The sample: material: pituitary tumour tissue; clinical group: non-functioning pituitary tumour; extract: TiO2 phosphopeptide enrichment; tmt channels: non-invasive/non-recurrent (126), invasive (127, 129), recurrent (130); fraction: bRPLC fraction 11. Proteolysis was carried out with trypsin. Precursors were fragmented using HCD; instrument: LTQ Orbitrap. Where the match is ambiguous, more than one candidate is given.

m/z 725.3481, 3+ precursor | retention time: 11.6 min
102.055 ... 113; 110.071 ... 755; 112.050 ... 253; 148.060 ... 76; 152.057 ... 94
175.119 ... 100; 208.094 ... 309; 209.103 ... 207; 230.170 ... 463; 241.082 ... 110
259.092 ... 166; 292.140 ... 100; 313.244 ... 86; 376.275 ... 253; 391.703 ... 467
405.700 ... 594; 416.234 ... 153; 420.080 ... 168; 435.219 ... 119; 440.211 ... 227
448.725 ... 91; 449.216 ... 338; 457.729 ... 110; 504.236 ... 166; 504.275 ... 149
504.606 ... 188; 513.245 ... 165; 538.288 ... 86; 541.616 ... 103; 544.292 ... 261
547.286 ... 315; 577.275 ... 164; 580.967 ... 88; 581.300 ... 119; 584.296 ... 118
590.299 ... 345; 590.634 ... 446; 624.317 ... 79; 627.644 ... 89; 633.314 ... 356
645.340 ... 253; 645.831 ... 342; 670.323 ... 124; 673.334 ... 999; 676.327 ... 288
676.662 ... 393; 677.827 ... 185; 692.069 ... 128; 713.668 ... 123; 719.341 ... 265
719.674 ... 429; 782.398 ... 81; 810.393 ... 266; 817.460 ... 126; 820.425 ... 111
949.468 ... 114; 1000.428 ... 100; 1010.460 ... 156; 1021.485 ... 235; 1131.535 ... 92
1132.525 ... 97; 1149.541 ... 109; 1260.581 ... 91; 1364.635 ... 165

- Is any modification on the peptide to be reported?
  Yes, the following: a TMT 6/10/11-plex tag on the N-terminus and a TMT 6/10/11-plex tag on K9.

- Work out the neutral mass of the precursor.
  2173.022 Da, where the mass equals 3 times (m/z − 1.00728).

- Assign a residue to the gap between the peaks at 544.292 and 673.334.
  Here the gap is 129.042, a match for glutamate (E) with its residue mass of 129.043.

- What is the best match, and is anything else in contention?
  {"[TMT6plex]-GEQEHSQQK[TMT6plex]EEEEE": "99%"}

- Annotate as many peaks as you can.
  102.06	immonium E
110.07	immonium H
148.06	y1+
230.17	intact tag
259.09	y2-H2O+
405.70	b5++
416.23	b2+
440.21	b6-H2O++
449.22	b6++
504.24	b7-H2O++
513.25	b7++
544.29	b3+
577.28	b8++
645.34	a4+
673.33	b4+
719.34	precursor-H2O+++
719.67	precursor-NH3+++
782.40	a5+
810.39	b5+
820.43	b10++
949.47	b12++
1021.49	y6+
1131.54	y7-H2O+
1132.53	y7-NH3+
1149.54	y7+
1260.58	y8-NH3+
1364.64	y9+